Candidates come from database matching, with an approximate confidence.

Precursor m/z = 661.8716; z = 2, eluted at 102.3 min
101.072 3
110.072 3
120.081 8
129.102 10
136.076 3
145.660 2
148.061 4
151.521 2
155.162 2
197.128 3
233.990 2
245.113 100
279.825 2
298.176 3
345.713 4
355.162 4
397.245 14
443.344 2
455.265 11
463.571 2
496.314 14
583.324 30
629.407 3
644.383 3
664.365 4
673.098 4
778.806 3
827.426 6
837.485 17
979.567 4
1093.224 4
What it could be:
- TPVVVPPFLQPE (high, 99%)
PTMs: none
Formula: C64H99N13O17
Calculated monoisotopic mass: 1321.7282 Da
Share of listed intensity explained: 78%
Bond coverage: 6 of 11
Source protein: Beta-casein (CSN2, P02666)
Precursor neutral mass: 1321.729 Da
Assigned peaks: y1 +E at 148.06, y2 +P at 245.11, y7 at 827.43, b3 +TPV at 298.18, b4 +V at 397.25, b5 +V at 496.31, b8 +PPF at 837.49, y3-H2O at 355.16, internal PV at 197.13, internal PPFL at 455.27, internal PPFLQ at 583.32, imm(Q) at 101.07, imm(F) at 120.08

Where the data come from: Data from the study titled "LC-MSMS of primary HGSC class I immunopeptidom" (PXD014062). Sampled organism(s): Homo sapiens. No protease was used to prepare these peptides. MS instrument: Q Exactive HF.